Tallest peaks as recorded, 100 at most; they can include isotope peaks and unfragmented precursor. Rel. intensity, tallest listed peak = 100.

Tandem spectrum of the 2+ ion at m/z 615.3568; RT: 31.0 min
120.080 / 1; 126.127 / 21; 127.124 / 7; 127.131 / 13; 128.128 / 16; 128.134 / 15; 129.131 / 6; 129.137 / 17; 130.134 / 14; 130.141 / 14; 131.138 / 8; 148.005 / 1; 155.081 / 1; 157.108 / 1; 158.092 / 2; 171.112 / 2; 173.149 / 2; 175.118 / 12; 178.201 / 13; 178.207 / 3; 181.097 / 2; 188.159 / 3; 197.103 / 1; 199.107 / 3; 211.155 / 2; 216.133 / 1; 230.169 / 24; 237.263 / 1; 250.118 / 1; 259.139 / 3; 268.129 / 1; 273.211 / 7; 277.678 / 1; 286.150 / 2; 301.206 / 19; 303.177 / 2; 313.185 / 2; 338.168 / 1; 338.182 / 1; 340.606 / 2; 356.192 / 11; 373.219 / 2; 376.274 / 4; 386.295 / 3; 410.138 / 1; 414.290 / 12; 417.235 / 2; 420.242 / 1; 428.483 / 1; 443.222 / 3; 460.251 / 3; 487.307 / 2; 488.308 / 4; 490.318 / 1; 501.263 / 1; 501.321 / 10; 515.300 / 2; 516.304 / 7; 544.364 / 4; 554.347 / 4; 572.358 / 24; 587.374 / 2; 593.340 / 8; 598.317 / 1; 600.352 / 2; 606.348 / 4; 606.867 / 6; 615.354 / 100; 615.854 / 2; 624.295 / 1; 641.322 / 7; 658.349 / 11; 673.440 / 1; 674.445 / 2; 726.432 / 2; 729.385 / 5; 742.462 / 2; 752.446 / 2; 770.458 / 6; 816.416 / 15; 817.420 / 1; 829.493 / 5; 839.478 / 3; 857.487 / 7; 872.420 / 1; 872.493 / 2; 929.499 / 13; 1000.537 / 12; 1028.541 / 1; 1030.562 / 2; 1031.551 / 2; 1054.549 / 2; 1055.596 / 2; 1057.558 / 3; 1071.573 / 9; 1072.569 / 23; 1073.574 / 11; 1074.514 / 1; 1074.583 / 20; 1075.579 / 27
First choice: [+229.1629]-AISAPTSPTR
Certainty: almost certain
Calculated mass: 1228.6978 Da
Share of listed intensity explained: 69%
Bond coverage: 7 of 9
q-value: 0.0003
Taxon: Mus musculus
Precursor neutral mass: 1228.699 Da
Ions assigned:
tag reporter	126.127
tag reporter	127.124
tag reporter	127.131
tag reporter	128.128
tag reporter	128.134
tag reporter	129.131
tag reporter	129.137
tag reporter	130.134
tag reporter	130.141
tag reporter	131.138
y1-H2O	157.108
y1-NH3	158.092
internal-PT-CO	171.112
y1	175.118
internal-PT-H2O	181.097
internal-PT	199.107
whole tag	230.169
y2-NH3	259.139
a1	273.211
b1	301.206
y3-NH3	356.192
y3	373.219
a2	386.295
b2	414.290
y4-NH3	443.222
y4	460.251
b3	501.321
a4	544.364
b4-H2O	554.347
b4	572.358
precursor-H2O(2+)	606.348
precursor(2+)	615.354
precursor(2+) M+1	615.854
y6-NH3	641.322
y6	658.349
y7	729.385
a6	742.462
b6-H2O	752.446
b6	770.458
y8	816.416
y8 M+1	817.420
a7	829.493
b7-H2O	839.478
b7	857.487
y9	929.499
b9	1055.596

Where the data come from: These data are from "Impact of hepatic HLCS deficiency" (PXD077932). The material is from Mus musculus. Digestion of the proteins employed trypsin. For these measurements the instrument was Orbitrap Fusion Lumos and fragmentation was done by HCD.